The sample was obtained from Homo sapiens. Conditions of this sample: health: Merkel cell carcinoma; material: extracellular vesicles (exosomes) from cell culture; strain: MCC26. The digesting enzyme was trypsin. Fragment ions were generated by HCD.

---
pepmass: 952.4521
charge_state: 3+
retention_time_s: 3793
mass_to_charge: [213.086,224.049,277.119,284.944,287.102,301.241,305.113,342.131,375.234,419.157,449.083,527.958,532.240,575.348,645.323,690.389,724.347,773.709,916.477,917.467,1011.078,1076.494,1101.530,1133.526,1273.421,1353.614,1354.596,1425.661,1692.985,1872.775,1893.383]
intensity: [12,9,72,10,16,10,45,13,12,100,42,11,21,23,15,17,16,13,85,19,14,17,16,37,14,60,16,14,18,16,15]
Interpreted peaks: 277.119 (a2) | 287.102 (b2-H2O) | 305.113 (b2) | 342.131 (internal PED) | 375.234 (y3) | 419.157 (b3) | 532.240 (b4) | 575.348 (y5) | 645.323 (b5) | 690.389 (y6) | 916.477 (y8) | 1076.494 (y9) | 1133.526 (y10) | 1353.614 (y12)
Matches:
1. [Acetyl]-DFNLLEQTETLGVGYGC[Carbamidomethyl]PEDSLISR - very likely
Modifications: acetylation on the N-terminus and carbamidomethylation on C17
Formula: C123H191N31O45S
Calculated mass: 2854.3331 Da
Error: +0.5 ppm
Share of listed intensity explained: 67%
Bonds covered: 11 of 24
Protein match: Laminin subunit alpha-4 (LAMA4, Q16363)
Position in protein: 1211-1235
Protein's organism: Homo sapiens
Measured neutral mass: 2854.334 Da
Order not fixed by the main ion series: D1-F2, E6-V13, G14-Y15, P18-E19, S21-L22, I23-R25